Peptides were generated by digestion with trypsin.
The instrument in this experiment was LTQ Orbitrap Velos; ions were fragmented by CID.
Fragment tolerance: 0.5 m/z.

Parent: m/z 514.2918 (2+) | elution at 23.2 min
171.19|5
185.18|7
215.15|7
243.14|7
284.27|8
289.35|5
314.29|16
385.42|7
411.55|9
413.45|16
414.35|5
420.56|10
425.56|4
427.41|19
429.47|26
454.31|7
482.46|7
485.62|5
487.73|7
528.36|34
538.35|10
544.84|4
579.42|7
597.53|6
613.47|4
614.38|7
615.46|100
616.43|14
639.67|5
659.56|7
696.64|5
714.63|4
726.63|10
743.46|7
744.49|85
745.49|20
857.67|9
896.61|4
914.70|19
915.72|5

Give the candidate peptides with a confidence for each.
  LGIESTLER(+10) [0.99]

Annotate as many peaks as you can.
615.46 (y5), 744.49 (y6), 528.36 (y4), 429.47 (y7^2), 745.49 (y6+i), 914.70 (y8), 427.41 (y3), 314.29 (y2), 413.45 (b4), 616.43 (y5+i), 420.56 (y7-H2O^2), 857.67 (y7), 284.27 (b3), 482.46 (b5-H2O), 185.18 (y1), 385.42 (a4), 597.53 (y5-H2O), 414.35 (b4+i), 696.64 (b7-H2O), 915.72 (y8+i), 171.19 (b2), 714.63 (b7), 896.61 (y8-H2O)

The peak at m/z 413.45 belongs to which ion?
The identity of the m/z 413.45 peak is b4: the first 4 residues (LGIE), charge 1+.

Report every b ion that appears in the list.
b2, b3, b4 and b7.

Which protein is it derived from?
Eukaryotic translation initiation factor 4 gamma 1 (Eif4g1, Q6NZJ6), residues 1281 to 1289.